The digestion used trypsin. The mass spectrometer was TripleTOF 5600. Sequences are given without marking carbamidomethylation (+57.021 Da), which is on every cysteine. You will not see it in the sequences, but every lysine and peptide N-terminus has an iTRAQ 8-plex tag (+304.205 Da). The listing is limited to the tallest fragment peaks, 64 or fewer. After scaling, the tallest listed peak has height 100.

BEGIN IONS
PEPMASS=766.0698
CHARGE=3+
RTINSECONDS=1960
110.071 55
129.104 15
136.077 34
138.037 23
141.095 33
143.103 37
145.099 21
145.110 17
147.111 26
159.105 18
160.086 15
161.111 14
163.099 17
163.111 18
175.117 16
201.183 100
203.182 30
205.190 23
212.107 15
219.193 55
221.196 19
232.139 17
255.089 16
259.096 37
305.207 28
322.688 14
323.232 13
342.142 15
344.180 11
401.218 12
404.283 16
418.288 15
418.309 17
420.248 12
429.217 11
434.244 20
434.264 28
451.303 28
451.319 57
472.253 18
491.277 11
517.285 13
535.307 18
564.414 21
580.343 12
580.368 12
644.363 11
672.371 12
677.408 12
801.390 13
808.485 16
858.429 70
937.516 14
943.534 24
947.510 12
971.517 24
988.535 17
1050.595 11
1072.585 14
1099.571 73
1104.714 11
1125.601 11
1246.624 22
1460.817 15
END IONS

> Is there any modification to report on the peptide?
Nope.

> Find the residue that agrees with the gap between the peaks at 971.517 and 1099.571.
Difference 128.054, in line with glutamine (Q) (residue mass 128.059).

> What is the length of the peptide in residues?
A total of 14 residues.

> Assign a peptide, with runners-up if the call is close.
ETHEGLQFLEDELK - 90%

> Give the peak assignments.
110.071 [imm(H)], 451.319 [y1], 517.285 [b2-H2O], 535.307 [b2], 644.363 [a3], 672.371 [b3], 801.390 [b4], 808.485 [y4], 858.429 [b5], 937.516 [y5], 971.517 [b6], 1050.595 [y6], 1099.571 [b7], 1246.624 [b8]

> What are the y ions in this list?
y1, y4, y5 and y6.

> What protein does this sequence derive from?
glutathione transferase (Ahy_B03g065287, A0A445A1C6), residues 128 to 141 (shared; other genes: 1).

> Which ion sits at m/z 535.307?
The ion at m/z 535.307 is b2, corresponding to the first 2 residues (ET), charge 1+.